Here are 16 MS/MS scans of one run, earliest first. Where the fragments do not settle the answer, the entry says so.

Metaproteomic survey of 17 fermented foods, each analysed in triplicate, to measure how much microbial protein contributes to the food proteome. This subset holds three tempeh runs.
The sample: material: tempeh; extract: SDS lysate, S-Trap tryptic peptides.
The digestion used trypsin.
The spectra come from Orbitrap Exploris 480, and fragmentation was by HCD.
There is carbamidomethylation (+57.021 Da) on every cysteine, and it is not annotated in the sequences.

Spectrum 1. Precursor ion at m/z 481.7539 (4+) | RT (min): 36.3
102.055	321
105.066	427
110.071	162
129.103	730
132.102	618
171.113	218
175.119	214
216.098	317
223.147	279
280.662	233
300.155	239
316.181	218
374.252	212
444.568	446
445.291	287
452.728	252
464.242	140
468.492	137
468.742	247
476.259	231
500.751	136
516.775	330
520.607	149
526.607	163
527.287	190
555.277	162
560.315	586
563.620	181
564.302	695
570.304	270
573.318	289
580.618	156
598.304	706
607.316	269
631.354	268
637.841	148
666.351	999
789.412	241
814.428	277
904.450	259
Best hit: SQEVKEKLGGQHRDAEL
Confidence: 0.60
Competing matches: another sequence or form - 0.40
Fragment ions: 132.10 (y1+); 527.29 (y14+++); 570.30 (y15+++); 216.10 (b2+); 598.30 (b16+++); 555.28 (b5-NH3+); 102.06 (imm(E)); 110.07 (imm(H))
Probable second peptide in the scan: LGELKDSAADAAKR, 3+, precursor 482.26. Ions: 171.11 (b2+); 175.12 (y1+); 300.16 (b3+); 374.25 (y3+); 445.29 (y4+); 560.32 (y5+); 631.35 (y6+); 814.43 (b8+); 904.45 (y9+)

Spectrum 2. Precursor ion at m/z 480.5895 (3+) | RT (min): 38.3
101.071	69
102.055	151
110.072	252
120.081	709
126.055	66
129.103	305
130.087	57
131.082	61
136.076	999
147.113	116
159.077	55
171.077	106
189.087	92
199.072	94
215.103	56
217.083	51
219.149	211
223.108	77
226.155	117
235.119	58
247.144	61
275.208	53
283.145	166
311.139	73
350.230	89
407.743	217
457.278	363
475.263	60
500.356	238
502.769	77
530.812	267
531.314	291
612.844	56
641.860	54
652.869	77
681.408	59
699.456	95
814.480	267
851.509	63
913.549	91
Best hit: ESYFVDAQPKKK
Confidence: 0.99
Modifications: none | Monoisotopic mass: 1438.7456 Da
Fragment ions: 147.11 (y1+); 275.21 (y2+); 500.36 (y4+); 699.46 (y6+); 350.23 (y6++); 814.48 (y7+); 407.74 (y7++); 913.55 (y8+); 457.28 (y8++); 530.81 (y9++); 217.08 (b2+); 129.10 (y1-H2O+); 130.09 (y1-NH3+); 199.07 (b2-H2O+); 102.06 (a1+); 189.09 (a2+); 215.10 (int(VD)); 219.15 (int(FV-CO)); 226.16 (int(PK)); 247.14 (int(FV)); 283.15 (int(YF-CO)); 311.14 (int(YF)); 101.07 (imm(Q)); 120.08 (imm(F)); 136.08 (imm(Y)); 531.31 (y9++ isotope)

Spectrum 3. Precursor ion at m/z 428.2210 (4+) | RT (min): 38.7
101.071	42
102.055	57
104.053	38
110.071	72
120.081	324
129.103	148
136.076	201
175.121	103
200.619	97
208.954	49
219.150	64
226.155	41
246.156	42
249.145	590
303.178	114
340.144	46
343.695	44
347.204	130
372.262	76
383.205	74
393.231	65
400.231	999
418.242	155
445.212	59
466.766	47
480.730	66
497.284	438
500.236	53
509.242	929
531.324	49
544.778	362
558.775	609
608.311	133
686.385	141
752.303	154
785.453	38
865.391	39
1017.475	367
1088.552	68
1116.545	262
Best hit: NQRESYFVDAQPKK
Confidence: 0.90
Modifications: none | Monoisotopic mass: 1708.8533 Da
Fragment ions: 372.26 (y3+); 686.39 (y6+); 343.70 (y6++); 785.45 (y7+); 393.23 (y7++); 466.77 (y8++); 129.10 (y1-H2O+); 101.07 (imm(Q)); 102.06 (imm(E)); 120.08 (imm(F)); 136.08 (imm(Y))

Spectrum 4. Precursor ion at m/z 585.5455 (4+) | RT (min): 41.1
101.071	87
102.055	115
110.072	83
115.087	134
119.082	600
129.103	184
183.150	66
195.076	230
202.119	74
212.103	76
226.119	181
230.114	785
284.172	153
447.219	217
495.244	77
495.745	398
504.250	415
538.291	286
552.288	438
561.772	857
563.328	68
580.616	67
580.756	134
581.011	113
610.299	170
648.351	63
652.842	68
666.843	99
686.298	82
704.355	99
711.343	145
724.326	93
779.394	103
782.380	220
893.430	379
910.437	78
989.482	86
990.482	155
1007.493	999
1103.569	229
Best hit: TQPGKEHVMNPLPQATNPDHK
Confidence: 0.90
Modifications: none | Monoisotopic mass: 2338.1488 Da
Fragment ions: 284.17 (y2+); 610.30 (y5+); 711.34 (y6+); 782.38 (y7+); 910.44 (y8+); 1007.49 (y9+); 504.25 (y9++); 230.11 (b2+); 561.77 (b10++); 666.84 (b12++); 779.39 (b14++); 129.10 (y1-H2O+); 989.48 (y9-H2O+); 495.24 (y9-H2O++); 212.10 (b2-H2O+); 990.48 (b9-H2O+); 495.75 (b9-H2O++); 202.12 (a2+); 226.12 (int(QP)); 648.35 (int(PGKEHV)); 101.07 (imm(Q)); 102.06 (imm(E)); 110.07 (imm(H))

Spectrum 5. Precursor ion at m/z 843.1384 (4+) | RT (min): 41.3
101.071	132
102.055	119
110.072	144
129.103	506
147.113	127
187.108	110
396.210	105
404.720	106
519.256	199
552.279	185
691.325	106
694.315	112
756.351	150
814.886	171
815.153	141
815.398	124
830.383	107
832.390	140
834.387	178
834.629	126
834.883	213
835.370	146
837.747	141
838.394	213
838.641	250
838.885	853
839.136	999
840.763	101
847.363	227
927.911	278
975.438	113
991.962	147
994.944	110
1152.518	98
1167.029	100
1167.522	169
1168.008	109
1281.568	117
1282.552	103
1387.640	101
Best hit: DVTREMDQQGNLKTENETQDNDQKGYGGAK
Confidence: 0.90
Modifications: none | Monoisotopic mass: 3368.5175 Da
Fragment ions: 147.11 (y1+); 552.28 (y6+); 404.72 (y8++); 519.26 (y10++); 1152.52 (y11+); 691.33 (y13++); 927.91 (y17++); 991.96 (y18++); 756.35 (y21+++); 847.36 (b7+); 975.44 (b8+); 1387.64 (b12+); 694.32 (b12++); 994.94 (b17++); 1167.03 (b20++); 1281.57 (b22++); 129.10 (y1-H2O+); 396.21 (y8-NH3++); 187.11 (a2+); 838.64 (precursor-H2O++++); 838.89 (precursor-NH3++++); 101.07 (imm(Q)); 102.06 (imm(E)); 839.14 (precursor-NH3++++ isotope); 1167.52 (b20++ isotope)

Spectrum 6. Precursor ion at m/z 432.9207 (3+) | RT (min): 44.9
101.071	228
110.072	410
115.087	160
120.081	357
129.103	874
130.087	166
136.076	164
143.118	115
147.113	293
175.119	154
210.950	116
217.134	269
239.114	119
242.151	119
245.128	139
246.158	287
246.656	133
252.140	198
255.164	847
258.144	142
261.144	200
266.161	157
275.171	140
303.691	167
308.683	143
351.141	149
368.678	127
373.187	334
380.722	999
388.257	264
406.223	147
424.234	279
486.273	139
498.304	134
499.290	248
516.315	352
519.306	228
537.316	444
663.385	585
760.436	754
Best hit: KHASIPFQLQK
Confidence: 0.99
Modifications: none | Monoisotopic mass: 1295.7350 Da
Fragment ions: 147.11 (y1+); 275.17 (y2+); 388.26 (y3+); 516.32 (y4+); 663.39 (y5+); 760.44 (y6+); 380.72 (y6++); 266.16 (b2+); 424.23 (b4+); 537.32 (b5+); 129.10 (y1-H2O+); 130.09 (y1-NH3+); 258.14 (y2-NH3+); 498.30 (y4-H2O+); 499.29 (y4-NH3+); 406.22 (b4-H2O+); 519.31 (b5-H2O+); 308.68 (b6-H2O++); 217.13 (int(PF-CO)); 242.15 (int(QL)); 245.13 (int(PF)); 373.19 (int(PFQ)); 486.27 (int(IPFQ)); 101.07 (imm(Q)); 110.07 (imm(H)); 120.08 (imm(F))

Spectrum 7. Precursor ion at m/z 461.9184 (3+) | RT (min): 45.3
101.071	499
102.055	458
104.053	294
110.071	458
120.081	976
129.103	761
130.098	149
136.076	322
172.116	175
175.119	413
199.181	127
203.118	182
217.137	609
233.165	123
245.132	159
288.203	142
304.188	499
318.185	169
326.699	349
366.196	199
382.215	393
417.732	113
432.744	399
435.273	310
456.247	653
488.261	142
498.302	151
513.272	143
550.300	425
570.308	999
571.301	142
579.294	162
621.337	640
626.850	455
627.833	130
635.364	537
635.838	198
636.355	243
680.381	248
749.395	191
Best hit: LIRDHQADFLR
Confidence: 0.90
Modifications: none | Monoisotopic mass: 1382.7419 Da
Fragment ions: 175.12 (y1+); 288.20 (y2+); 435.27 (y3+); 550.30 (y4+); 621.34 (y5+); 749.40 (y6+); 579.29 (y9++); 635.84 (y10++); 498.30 (b4+); 635.36 (b5+); 318.19 (b5++); 382.22 (b6++); 417.73 (b7++); 366.20 (y6-H2O++); 199.18 (a2+); 456.25 (precursor-NH3+++); 101.07 (imm(Q)); 110.07 (imm(H)); 120.08 (imm(F))

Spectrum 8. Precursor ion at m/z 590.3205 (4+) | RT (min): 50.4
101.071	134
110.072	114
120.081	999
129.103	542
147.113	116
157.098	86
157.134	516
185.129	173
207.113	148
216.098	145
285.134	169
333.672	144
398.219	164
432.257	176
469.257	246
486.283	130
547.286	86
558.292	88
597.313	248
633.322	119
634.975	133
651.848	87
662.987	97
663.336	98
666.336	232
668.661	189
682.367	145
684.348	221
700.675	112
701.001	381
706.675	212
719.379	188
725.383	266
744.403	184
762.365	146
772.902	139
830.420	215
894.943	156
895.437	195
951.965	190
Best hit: AIEGKDSAVGKLGELKESAADAAK
Confidence: 0.90
Modifications: none | Monoisotopic mass: 2357.2438 Da
Fragment ions: 147.11 (y1+); 633.32 (y7+); 762.37 (y8+); 651.85 (y13++); 744.40 (y15++); 682.37 (y21+++); 725.38 (y22+++); 185.13 (b2+); 129.10 (y1-H2O+); 157.13 (a2+)
Probable second peptide in the scan: HFLAQSFNTNEDTAEKLRSPDDERK, 5+, precursor 590.49. Ions: 285.13 (b2+); 398.22 (b3+); 432.26 (y3+); 469.26 (b4+); 547.29 (y4+); 597.31 (b5+); 684.35 (b6+)

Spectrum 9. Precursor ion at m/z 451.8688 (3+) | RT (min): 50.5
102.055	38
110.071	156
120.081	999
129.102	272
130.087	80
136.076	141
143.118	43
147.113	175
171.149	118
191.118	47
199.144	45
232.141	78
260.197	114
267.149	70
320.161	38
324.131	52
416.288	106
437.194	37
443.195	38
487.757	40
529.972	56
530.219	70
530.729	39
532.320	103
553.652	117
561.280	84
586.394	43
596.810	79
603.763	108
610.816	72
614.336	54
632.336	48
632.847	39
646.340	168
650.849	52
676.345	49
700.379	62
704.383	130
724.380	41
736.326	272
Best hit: FFDAHPEYDGR
Confidence: 0.99
Modifications: none | Monoisotopic mass: 1352.5786 Da
Fragment ions: 232.14 (y2+); 736.33 (y6+); 437.19 (y7++); 603.76 (y10++); 267.15 (a2+); 324.13 (int(DAH)); 102.06 (imm(E)); 110.07 (imm(H)); 120.08 (imm(F)); 136.08 (imm(Y))

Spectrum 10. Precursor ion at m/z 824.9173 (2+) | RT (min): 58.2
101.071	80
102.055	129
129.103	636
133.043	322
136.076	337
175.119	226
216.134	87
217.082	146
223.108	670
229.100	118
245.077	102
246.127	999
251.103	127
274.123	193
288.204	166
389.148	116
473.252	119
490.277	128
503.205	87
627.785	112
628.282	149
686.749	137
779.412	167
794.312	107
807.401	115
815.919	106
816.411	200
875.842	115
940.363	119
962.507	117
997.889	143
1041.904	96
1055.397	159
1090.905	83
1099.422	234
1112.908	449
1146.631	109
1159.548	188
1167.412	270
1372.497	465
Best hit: ACRDAISANSIPAFR
Confidence: 0.90
Modifications: only the fixed ones | Monoisotopic mass: 1647.8151 Da
Fragment ions: 175.12 (y1+); 490.28 (y4+); 962.51 (y9+); 1146.63 (y11+); 503.21 (b4+); 1159.55 (b11+); 473.25 (y4-NH3+); 815.92 (precursor-H2O++); 816.41 (precursor-NH3++); 133.04 (imm(C(cam)))

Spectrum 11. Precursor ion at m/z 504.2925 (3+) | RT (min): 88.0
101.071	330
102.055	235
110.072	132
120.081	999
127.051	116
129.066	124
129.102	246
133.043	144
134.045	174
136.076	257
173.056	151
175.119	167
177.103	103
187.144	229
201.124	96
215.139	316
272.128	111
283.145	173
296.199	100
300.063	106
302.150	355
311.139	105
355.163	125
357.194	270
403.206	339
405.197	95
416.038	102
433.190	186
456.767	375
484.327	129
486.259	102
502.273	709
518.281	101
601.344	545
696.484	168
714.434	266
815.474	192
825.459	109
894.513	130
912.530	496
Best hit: GDVTILPTLVVNNR
Confidence: 0.99
Modifications: none | Monoisotopic mass: 1509.8515 Da
Fragment ions: 175.12 (y1+); 403.21 (y3+); 502.27 (y4+); 601.34 (y5+); 714.43 (y6+); 815.47 (y7+); 912.53 (y8+); 456.77 (y8++); 173.06 (b2+); 272.13 (b3+); 486.26 (b5+); 894.51 (y8-H2O+); 355.16 (b4-H2O+); 187.14 (int(TI-CO)); 201.12 (int(VT)); 215.14 (int(TI))

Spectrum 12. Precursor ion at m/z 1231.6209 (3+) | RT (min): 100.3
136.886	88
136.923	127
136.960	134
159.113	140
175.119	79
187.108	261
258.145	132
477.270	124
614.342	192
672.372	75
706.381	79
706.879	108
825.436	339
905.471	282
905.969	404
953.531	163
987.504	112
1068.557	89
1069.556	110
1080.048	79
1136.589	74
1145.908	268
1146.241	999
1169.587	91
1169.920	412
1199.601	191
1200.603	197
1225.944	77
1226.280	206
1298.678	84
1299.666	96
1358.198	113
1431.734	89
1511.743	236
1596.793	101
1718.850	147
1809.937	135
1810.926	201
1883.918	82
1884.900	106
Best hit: SVAPFGLCFNSNKINAYPSVDLVMDKPNGPVWR
Confidence: 0.90
Modifications: only the fixed ones | Monoisotopic mass: 3691.8279 Da
Fragment ions: 175.12 (y1+); 614.34 (y5+); 825.44 (y7+); 953.53 (y8+); 477.27 (y8++); 1068.56 (y9+); 1199.60 (y10+); 1298.68 (y11+); 706.38 (y12++); 1809.94 (y16+); 905.47 (y16++); 1145.91 (y30+++); 1169.59 (y31+++); 187.11 (b2+); 258.15 (b3+); 672.37 (b7+); 1883.92 (b17+); 159.11 (a2+); 1225.94 (precursor-NH3+++); 706.88 (y12++ isotope); 905.97 (y16++ isotope); 1069.56 (y9+ isotope); 1146.24 (y30+++ isotope); 1200.60 (y10+ isotope); 1226.28 (precursor-NH3+++ isotope); 1810.93 (y16+ isotope)

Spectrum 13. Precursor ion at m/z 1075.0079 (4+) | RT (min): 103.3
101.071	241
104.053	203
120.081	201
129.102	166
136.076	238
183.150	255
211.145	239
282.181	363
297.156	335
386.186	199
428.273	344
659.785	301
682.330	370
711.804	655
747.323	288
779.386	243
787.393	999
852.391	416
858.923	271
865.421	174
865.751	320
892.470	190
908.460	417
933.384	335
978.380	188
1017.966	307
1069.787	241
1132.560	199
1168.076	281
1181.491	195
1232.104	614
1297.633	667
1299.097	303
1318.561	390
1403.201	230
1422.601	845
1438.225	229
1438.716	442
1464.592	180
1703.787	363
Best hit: RPQGQDPIKYGDVFDVYGDLAQMPIAPEDAAMM[Oxidation]QSAEAR
Confidence: 0.45
Competing matches: RPQGQDPIKYGDVFDVYGDLAQMPIAPEDAAM[Oxidation]MQSAEAR - 0.45
Too few site-determining ions to place the modification firmly.
Fragment ions for the first candidate: 1422.60 (y13+); 711.80 (y13++); 747.32 (y14++); 1703.79 (y16+); 852.39 (y16++); 682.33 (b6+); 779.39 (b7+); 892.47 (b8+); 858.92 (b15++); 908.46 (b16++); 1132.56 (b20++); 1168.08 (b21++); 1232.10 (b22++); 1297.63 (b23++); 865.42 (b23+++); 1438.23 (b26++); 183.15 (int(PI-CO)); 211.15 (int(PI)); 282.18 (int(PIA)); 101.07 (imm(Q)); 104.05 (imm(M)); 120.08 (imm(F)); 136.08 (imm(Y)); 865.75 (b23+++ isotope); 1438.72 (b26++ isotope)

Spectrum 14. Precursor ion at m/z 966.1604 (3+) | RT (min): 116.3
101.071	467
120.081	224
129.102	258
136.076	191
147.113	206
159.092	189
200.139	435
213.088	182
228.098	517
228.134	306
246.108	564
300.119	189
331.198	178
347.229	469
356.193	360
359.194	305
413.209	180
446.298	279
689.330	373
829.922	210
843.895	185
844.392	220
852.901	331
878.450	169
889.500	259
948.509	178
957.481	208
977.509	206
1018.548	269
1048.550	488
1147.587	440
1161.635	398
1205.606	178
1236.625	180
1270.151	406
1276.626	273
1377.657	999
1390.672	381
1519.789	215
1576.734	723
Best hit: SSALPPLDMPLGGVALPDSLPDYVEQSK
Confidence: 0.60
Competing matches: another sequence or form - 0.40
Fragment ions: 147.11 (y1+); 1377.66 (y12+); 689.33 (y12++); 246.11 (b3+); 359.19 (b4+); 1236.63 (b13+); 129.10 (y1-H2O+); 228.10 (b3-H2O+); 331.20 (a4+); 300.12 (int(PDS)); 101.07 (imm(Q)); 136.08 (imm(Y))
Probable second peptide in the scan: NLQGENEEEDSGAIVTVK, 2+, precursor 966.46. Ions: 228.13 (b2+); 347.23 (y3+); 356.19 (b3+); 446.30 (y4+); 889.50 (y9+); 1018.55 (y10+); 1147.59 (y11+); 1276.63 (y12+); 1390.67 (y13+); 1576.73 (y15+)

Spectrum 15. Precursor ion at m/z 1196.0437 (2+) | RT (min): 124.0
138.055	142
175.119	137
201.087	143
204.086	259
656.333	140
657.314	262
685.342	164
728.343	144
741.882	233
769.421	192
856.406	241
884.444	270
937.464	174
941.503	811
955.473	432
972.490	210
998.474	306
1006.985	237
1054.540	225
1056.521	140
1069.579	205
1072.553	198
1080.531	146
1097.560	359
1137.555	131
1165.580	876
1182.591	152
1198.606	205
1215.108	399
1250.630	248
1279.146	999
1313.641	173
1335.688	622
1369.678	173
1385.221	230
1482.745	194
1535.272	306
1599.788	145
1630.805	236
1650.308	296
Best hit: EIEEGVAQVVQMLEEAENSSEA
Confidence: 0.90
Modifications: none | Monoisotopic mass: 2390.0795 Da
Fragment ions: 657.31 (b6+); 728.34 (b7+); 856.41 (b8+); 955.47 (b9+); 1054.54 (b10+); 1182.59 (b11+); 1313.64 (b12+); 201.09 (y2-H2O+); 937.46 (b9-H2O+); 1165.58 (b11-NH3+)

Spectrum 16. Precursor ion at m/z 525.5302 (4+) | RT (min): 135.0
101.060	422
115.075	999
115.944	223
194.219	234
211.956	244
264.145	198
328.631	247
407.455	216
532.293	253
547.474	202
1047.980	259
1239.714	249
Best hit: SVKPDNFTFPFVLKACTK
Confidence: 0.60
Competing matches: another sequence or form - 0.40
Fragment ions: 532.29 (y9++); 264.15 (b5++)